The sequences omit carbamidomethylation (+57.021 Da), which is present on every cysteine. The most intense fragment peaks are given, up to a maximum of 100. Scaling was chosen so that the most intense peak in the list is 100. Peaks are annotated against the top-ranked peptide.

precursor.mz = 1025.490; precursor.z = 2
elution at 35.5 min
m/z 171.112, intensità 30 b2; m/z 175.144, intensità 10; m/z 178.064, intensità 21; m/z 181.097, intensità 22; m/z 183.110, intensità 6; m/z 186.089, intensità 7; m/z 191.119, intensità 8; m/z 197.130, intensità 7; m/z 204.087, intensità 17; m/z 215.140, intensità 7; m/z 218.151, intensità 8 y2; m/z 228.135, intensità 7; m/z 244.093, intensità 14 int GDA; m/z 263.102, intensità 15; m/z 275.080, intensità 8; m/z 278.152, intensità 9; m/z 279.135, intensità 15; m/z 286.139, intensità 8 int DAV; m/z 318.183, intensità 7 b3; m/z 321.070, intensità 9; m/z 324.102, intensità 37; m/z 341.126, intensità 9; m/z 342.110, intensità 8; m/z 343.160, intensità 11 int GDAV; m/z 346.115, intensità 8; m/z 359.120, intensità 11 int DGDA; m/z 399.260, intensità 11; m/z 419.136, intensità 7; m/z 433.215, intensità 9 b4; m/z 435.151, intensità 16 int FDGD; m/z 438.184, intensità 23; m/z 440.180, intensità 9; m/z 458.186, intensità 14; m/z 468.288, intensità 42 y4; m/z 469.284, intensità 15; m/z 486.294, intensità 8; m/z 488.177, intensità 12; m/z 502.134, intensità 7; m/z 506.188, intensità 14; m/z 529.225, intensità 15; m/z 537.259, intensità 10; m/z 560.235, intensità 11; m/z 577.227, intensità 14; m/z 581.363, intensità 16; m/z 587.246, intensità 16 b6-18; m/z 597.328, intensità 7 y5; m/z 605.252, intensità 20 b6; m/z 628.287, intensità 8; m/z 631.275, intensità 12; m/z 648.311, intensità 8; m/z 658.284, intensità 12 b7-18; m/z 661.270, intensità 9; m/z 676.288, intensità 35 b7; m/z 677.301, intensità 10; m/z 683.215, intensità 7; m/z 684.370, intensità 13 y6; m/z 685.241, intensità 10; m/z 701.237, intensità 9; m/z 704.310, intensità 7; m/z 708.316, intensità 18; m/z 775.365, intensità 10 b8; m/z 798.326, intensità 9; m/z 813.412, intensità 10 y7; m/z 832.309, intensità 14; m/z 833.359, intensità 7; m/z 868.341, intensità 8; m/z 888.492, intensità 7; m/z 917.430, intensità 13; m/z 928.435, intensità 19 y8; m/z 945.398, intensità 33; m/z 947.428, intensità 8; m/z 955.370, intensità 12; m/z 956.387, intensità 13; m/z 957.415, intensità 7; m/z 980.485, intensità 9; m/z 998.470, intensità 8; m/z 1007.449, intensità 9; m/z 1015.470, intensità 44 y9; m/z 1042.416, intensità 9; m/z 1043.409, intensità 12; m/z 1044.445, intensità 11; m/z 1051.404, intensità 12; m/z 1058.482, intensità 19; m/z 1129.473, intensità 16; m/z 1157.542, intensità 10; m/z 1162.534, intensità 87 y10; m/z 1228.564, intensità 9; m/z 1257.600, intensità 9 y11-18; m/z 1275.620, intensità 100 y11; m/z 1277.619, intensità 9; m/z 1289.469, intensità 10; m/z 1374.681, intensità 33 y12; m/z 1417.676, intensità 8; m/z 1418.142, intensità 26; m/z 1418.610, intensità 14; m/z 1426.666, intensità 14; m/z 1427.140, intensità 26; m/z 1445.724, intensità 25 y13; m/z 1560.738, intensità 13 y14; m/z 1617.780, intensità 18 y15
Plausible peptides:
- VAFDGDAVLFSDESEHIAK 0.99
Modified residues: none
Theoretical neutral mass: 2048.9691 Da
Explained intensity: 42%
Backbone bonds with an ion: 15 of 18
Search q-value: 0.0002
Protein match: 5'-nucleotidase, cytosolic IB (NT5C1B, M3YQF0)
Residues: 484-502
Order not shown by the fragments: V1-A2, H16-I17, A18-K19

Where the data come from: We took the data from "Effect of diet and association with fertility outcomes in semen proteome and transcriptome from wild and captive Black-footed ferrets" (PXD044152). Organism of origin: Mustela nigripes. The proteins had been digested by trypsin.